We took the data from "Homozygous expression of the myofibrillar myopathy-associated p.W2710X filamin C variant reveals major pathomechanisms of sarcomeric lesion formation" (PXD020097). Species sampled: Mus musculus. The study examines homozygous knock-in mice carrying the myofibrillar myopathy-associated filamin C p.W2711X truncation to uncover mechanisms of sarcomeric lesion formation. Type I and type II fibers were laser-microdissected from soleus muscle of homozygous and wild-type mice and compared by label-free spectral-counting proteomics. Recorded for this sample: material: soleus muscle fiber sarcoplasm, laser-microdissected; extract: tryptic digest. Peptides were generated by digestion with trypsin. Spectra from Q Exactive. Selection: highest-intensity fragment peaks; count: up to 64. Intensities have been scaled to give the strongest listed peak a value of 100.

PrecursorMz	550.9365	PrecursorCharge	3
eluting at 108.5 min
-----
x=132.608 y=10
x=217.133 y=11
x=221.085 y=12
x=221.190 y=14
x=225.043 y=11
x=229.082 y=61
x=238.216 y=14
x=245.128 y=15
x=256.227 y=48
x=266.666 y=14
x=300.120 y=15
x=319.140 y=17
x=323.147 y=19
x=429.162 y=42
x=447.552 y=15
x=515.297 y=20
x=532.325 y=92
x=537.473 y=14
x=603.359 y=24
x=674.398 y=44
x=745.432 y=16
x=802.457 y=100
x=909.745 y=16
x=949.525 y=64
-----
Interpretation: [+42.0106]-ADAEMAAFGAAAPFLR
Assignment confidence: 99%
Modified residues: acetylation on the N-terminus
Elemental formula: C74H111N19O22S
Precursor mass error: +0.3 ppm
Bonds covered: 9 of 15
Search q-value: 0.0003
Protein's organism: Mus musculus
Fragment annotation: 532.325 -> y4, 266.666 -> y4 2+, 603.359 -> y5, 674.398 -> y6, 745.432 -> y7, 802.457 -> y8, 949.525 -> y9, 229.082 -> b2, 300.120 -> b3, 429.162 -> b4, 515.297 -> y4-NH3, 217.133 -> int. PF-CO, 245.128 -> int. PF